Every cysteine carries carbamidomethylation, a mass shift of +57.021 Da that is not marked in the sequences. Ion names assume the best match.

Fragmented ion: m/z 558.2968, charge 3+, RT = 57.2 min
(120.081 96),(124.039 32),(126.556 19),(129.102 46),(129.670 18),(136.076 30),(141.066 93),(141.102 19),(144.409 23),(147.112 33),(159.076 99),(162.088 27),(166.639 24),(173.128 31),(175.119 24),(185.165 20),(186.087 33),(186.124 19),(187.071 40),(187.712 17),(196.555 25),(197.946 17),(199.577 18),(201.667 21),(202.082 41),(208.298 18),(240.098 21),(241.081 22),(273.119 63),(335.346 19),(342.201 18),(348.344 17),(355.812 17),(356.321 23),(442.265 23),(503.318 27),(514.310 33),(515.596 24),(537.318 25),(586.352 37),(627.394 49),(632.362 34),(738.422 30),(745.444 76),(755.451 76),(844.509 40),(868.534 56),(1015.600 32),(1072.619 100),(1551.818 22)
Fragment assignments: 120.081 imm(F), 129.102 y1-18, 147.112 y1, 159.076 a2, 187.071 b2, 202.082 internal NS, 273.119 a3, 514.310 y4, 586.352 y10^2+, 627.394 y5, 738.422 y6-17, 755.451 y6, 868.534 y7, 1015.600 y8, 1072.619 y9
Top candidate: GENSNVGFIQLNRPK (0.99)
Molecular formula: C72H117N23O23
Calculated monoisotopic mass: 1671.8693 Da
Error: -0.4 ppm
Matched intensity: 47%
Bond coverage: 9 of 14
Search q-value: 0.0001
Precursor neutral mass: 1671.869 Da
Likely co-fragmented peptide: SGQVLEVIGSK, 2+, precursor 558.82. Ions: 503.318 y5, 632.362 y6, 745.444 y7, 844.509 y8

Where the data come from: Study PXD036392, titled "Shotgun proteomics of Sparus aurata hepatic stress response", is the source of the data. The sample originates from Sparus aurata. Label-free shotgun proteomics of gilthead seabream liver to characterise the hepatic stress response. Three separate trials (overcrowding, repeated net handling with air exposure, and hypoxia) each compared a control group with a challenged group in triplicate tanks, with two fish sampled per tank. Experimental condition: material: liver; trial: overcrowding; time: 54 days. The digesting enzyme was trypsin. Measurements were performed with Q Exactive as the instrument.